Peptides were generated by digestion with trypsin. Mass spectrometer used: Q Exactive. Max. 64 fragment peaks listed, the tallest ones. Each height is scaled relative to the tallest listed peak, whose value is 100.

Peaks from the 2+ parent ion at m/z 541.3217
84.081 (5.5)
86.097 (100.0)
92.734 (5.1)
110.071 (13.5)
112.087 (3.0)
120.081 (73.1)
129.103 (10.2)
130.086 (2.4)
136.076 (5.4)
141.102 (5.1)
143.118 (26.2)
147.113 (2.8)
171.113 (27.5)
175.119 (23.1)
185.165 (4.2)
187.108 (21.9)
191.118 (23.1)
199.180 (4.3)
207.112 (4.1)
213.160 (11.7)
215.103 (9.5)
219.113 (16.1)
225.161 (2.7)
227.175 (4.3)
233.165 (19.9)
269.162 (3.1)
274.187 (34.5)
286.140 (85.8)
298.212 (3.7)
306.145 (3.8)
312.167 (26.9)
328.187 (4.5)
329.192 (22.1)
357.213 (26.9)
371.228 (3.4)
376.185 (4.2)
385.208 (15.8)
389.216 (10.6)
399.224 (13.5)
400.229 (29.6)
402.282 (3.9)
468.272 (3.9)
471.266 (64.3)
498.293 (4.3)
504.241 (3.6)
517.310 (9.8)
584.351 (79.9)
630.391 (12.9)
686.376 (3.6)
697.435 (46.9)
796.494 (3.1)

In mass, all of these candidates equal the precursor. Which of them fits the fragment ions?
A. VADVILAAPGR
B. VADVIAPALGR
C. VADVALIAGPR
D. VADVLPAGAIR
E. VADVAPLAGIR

Which one? A, VADVILAAPGR. The b and y ions that match come to 10 for A, 8 for B, 8 for C, 8 for D and 6 for E.

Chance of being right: 99%
Fragment ions: 86.097 -> L/I immonium; 286.140 -> b3; 584.351 -> y6; 471.266 -> y5; 697.435 -> y7; 400.229 -> y4; 171.113 -> b2; 312.167 -> y3-NH3; 357.213 -> a4; 143.118 -> a2; 175.119 -> y1; 329.192 -> y3; 187.108 -> int(DV-CO); 385.208 -> b4; 399.224 -> int(ADVI); 213.160 -> int(VI); 215.103 -> int(DV); 328.187 -> int(DVI); 227.175 -> int(IL); 199.180 -> int(IL-CO); 498.293 -> b5; 185.165 -> int(VI-CO); 298.212 -> int(ILA); 112.087 -> R-NH3 immonium